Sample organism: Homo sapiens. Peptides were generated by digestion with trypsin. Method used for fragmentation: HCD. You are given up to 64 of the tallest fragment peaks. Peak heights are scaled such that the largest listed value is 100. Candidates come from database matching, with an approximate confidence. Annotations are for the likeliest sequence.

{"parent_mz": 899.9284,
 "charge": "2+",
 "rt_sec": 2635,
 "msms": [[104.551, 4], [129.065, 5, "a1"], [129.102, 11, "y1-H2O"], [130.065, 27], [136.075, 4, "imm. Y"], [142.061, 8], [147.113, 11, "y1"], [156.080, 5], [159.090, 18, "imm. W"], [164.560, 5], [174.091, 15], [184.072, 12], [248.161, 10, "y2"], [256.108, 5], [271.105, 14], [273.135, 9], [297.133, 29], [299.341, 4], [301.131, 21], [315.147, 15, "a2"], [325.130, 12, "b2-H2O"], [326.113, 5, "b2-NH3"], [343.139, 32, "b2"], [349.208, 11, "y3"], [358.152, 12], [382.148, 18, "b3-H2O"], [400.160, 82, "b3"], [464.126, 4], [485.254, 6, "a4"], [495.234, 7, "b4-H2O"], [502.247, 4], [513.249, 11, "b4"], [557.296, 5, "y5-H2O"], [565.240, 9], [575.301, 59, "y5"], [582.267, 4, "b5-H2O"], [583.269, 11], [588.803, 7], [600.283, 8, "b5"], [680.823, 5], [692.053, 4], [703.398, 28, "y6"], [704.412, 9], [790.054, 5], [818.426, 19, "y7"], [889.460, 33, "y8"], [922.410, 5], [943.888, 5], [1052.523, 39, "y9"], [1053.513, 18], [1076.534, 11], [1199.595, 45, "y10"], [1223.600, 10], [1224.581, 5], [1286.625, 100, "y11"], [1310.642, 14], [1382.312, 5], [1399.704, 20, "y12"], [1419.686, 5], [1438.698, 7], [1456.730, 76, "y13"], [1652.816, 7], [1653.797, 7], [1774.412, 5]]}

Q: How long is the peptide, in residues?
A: Residue count: 15.

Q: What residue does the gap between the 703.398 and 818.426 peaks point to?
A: The gap amounts to 115.028; the matching residue is aspartate (D) at residue mass 115.027.

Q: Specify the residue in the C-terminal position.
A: Lysine, symbol K.

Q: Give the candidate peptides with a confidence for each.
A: [Acetyl]-NWGLSFYADKPETTK
Confidence in the match: near certain

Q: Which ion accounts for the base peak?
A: At m/z 1286.625 the ion is y11, which denotes the last 11 residues (SFYADKPETTK), charge 1+.

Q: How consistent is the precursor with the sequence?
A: Calculated m/z: 899.9360; error: -8.4 ppm.